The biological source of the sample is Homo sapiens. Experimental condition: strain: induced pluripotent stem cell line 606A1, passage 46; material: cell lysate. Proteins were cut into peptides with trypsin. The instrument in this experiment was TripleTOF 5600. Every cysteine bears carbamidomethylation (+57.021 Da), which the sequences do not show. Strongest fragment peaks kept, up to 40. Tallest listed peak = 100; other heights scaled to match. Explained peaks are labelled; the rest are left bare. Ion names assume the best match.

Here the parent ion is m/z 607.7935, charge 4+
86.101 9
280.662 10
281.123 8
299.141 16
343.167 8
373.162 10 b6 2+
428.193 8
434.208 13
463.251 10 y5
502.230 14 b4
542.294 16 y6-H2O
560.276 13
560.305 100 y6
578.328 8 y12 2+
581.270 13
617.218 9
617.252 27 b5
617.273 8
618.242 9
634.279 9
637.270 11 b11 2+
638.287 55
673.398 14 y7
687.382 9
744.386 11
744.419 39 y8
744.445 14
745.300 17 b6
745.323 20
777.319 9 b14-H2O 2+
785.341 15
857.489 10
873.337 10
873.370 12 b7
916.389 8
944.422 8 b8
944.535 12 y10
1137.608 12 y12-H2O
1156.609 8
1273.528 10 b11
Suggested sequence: SREEDQQASNQPNSIALPGTSAK
Match confidence: 99%
Runners-up: nothing close
Mods: none; Formula: C98H162N32O40; Calculated monoisotopic mass: 2427.1626 Da; Mass error: -7.3 ppm; Intensity explained: 53%; Cleavages seen: 11 of 22; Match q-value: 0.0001; Neutral mass: 2427.145 Da